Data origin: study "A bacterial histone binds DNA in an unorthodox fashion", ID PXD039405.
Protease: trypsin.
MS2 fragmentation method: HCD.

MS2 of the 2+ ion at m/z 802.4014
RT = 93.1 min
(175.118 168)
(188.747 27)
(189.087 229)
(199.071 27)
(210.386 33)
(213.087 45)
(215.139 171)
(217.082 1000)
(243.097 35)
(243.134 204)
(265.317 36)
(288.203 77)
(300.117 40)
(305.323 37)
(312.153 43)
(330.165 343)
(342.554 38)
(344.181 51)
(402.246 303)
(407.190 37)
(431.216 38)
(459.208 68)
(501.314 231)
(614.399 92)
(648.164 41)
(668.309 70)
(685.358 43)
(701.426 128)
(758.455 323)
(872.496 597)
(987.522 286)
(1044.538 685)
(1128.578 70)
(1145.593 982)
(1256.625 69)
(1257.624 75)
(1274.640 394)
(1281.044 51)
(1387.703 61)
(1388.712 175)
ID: SELETGDNGSLVNLR
Confidence: 99%
Modifications: none
Calculated monoisotopic mass: 1602.7849 Da
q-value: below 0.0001
Protein match: Uncharacterized protein (Bd0718, Q6MPX1)
Taxon: Bdellovibrio bacteriovorus
Residues whose order the peaks leave open: S1-E2
Ions assigned: 217.08 b2 | 1145.59 y11 | 1044.54 y10 | 872.50 y8 | 1274.64 y12 | 330.17 b3 | 758.46 y7 | 402.25 y3 | 987.52 y9 | 501.31 y4 | 189.09 a2 | 243.13 int. EL | 215.14 int. EL-CO | 175.12 y1 | 701.43 y6 | 614.40 y5 | 288.20 y2 | 1257.62 y12-H2O M+1 | 1256.63 y12-H2O | 459.21 b4 | 1387.70 y13 | 344.18 int. LET | 685.36 y13-H2O^2 | 312.15 b3-H2O | 431.22 a4 | 199.07 b2-H2O